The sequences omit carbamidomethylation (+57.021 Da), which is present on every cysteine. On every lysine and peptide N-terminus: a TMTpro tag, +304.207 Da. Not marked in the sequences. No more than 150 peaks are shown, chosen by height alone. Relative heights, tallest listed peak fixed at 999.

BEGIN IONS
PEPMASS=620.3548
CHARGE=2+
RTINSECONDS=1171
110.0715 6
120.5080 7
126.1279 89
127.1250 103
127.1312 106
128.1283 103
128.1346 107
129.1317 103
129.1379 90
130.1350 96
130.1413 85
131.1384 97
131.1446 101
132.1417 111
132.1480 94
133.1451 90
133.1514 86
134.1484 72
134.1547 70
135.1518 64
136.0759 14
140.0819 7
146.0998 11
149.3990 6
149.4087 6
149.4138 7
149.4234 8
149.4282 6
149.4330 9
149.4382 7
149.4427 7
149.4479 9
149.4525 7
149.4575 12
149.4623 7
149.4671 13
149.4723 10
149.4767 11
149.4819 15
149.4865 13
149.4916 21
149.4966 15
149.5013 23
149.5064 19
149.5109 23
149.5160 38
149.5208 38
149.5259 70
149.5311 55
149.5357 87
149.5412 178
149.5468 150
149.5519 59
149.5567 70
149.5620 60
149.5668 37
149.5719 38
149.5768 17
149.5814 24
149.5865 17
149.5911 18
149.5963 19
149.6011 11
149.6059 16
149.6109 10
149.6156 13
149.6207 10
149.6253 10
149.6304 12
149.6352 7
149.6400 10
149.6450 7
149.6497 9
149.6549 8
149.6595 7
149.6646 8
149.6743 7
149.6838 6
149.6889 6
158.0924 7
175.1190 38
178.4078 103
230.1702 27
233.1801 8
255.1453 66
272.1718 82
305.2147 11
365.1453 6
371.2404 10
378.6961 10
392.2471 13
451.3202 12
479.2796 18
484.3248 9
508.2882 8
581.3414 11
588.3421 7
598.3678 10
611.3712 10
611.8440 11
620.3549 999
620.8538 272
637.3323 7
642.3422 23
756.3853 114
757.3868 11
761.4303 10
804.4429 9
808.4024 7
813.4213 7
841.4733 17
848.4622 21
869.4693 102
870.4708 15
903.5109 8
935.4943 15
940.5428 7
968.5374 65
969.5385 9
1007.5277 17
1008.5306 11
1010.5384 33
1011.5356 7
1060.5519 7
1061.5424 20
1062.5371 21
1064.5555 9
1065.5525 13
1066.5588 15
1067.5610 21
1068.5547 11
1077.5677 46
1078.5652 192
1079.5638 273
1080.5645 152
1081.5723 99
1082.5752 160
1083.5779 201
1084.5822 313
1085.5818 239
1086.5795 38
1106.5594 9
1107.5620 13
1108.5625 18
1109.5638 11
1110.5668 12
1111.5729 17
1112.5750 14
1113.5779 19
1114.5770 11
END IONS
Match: SSYNLVPR
Probability correct: 99%
Next best: none
Modified residues: only the fixed ones
Share of listed intensity explained: 50%
Cleavages seen: 7 of 7
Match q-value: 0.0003
From protein: Dihydroxyacetone phosphate acyltransferase (GNPAT, O15228)
Organism: Homo sapiens
Stretches of unproven order: none
Annotation: reporter at 126.1279, reporter at 127.1250, reporter at 127.1312, reporter at 128.1283, reporter at 128.1346, reporter at 129.1317, reporter at 129.1379, reporter at 130.1350, reporter at 130.1413, reporter at 131.1384, reporter at 131.1446, reporter at 132.1417, reporter at 132.1480, reporter at 133.1451, reporter at 133.1514, reporter at 134.1484, reporter at 134.1547, reporter at 135.1518, imm. Y at 136.0759, y1-NH3 at 158.0924, y1 at 175.1190, y2-NH3 at 255.1453, y2 at 272.1718, whole tag at 305.2147, y3 at 371.2404, b1 at 392.2471, b2 at 479.2796, y4 at 484.3248, y5-NH3 at 581.3414, y5 at 598.3678, parent-NH3++ at 611.8440, parent++ at 620.3549, parent++ isotope at 620.8538, b3 at 642.3422, b4 at 756.3853, b4 isotope at 757.3868, y6 at 761.4303, a5 at 841.4733, y7 at 848.4622, b5 at 869.4693, b5 isotope at 870.4708, a6 at 940.5428, b6 at 968.5374, b6 isotope at 969.5385

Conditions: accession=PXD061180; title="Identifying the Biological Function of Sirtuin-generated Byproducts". Organism: Homo sapiens. Conditions of this sample: strain: HCT116; material: cell lysate; extract: soluble fraction after 48-58 °C heat gradient; multiplexed treatments: water control, O-acetyl-ADP-ribose, ADP-ribose, nicotinamide, NAD, AMP (1 mM each). Digest: trypsin. Spectra were acquired by HCD fragmentation; the instrument was Orbitrap Fusion Lumos.